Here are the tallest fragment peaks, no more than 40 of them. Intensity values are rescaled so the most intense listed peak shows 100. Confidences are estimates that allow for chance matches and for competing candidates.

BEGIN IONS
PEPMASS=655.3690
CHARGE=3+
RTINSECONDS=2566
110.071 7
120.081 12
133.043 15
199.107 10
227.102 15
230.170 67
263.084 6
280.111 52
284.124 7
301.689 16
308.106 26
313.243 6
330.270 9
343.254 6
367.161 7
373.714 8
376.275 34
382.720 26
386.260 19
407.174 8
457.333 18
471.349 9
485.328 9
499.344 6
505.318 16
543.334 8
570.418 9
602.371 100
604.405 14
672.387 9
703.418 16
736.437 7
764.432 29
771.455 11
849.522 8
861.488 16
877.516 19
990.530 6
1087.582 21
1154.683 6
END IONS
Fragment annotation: 376.275 (y1), 505.318 (y2), 602.371 (y3), 301.689 (y3++), 703.418 (y4), 861.488 (y6), 990.530 (y7), 1087.582 (y8), 308.106 (b2), 407.174 (b3), 764.432 (b4), 382.720 (b4++), 877.516 (b5), 373.714 (b4-H2O++), 133.043 (a1), 280.111 (a2), 736.437 (a4), 849.522 (a5), 199.107 (internal TP), 227.102 (internal PE), 284.124 (internal PEG), 457.333 (internal VK(tmt)), 471.349 (internal K(tmt)L), 570.418 (internal VK(tmt)L), 604.405 (internal FVK(tmt)), 120.081 (imm. F), 230.170 (cleaved tag)
Match: C(cam)FVK(tmt)LPEGTTPEK(tmt) [0.99]
Modifications: carbamidomethylation on C1, a TMT 6/10/11-plex tag on K4 and a TMT 6/10/11-plex tag on K13
Molecular formula: C83[13C]8H148N18[15N]2O25S
Protein: Serotransferrin (Tf, Q921I1)
Protein positions: 655-667
Species: Mus musculus
Neutral mass: 1963.085 Da
Stretches of unproven order: C1-F2, G8-T9

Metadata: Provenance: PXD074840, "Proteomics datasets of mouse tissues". The sample was sourced from Mus musculus. Experimental condition: strain: C57BL/6N; sex: male and female mixed in TMT set. Protein digestion was performed with trypsin. Recorded with HCD fragmentation (instrument: Orbitrap Exploris 240).